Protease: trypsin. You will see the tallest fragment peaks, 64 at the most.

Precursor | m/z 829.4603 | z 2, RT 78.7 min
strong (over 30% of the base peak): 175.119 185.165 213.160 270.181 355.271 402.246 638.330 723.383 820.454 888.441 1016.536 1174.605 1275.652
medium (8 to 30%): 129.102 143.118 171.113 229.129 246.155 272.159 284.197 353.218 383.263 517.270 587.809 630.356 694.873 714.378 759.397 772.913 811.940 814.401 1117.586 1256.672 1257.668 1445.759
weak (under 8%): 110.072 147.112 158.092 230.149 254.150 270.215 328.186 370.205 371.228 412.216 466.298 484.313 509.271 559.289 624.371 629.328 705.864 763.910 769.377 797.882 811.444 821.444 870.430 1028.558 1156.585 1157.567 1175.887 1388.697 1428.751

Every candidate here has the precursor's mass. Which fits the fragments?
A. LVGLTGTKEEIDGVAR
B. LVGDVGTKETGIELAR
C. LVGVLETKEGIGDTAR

A fits best. b and y ions matched to peaks: 23 for A, 8 for B and 8 for C.

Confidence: very high
Identified fragments: internal-GL-CO = 143.118, y1-NH3 = 158.092, internal-GL = 171.113, y1 = 175.119, a2 = 185.165, b2 = 213.160, y2-NH3 = 229.129, internal-TK = 230.149, y2 = 246.155, internal-GLT-H2O = 254.150, b3 = 270.181, internal-GLT = 272.159, a4 = 355.271, internal-VGLT = 371.228, b4 = 383.263, y4 = 402.246, b5-H2O = 466.298, b5 = 484.313, y5 = 517.270, y11^2 = 587.809, b7-H2O = 624.371, y12-H2O^2 = 629.328, y6 = 630.356, y12^2 = 638.330, y13^2 = 694.873, y14-H2O^2 = 714.378, y14^2 = 723.383, y7 = 759.397, y15-H2O^2 = 763.910, y15^2 = 772.913, parent-H2O^2 = 820.454, y8-H2O = 870.430, y8 = 888.441, y9 = 1016.536, b10 = 1028.558, y10 = 1117.586, y11-H2O = 1156.585, y11 = 1174.605, b12 = 1256.672, b12+i = 1257.668, y12 = 1275.652, y14 = 1445.759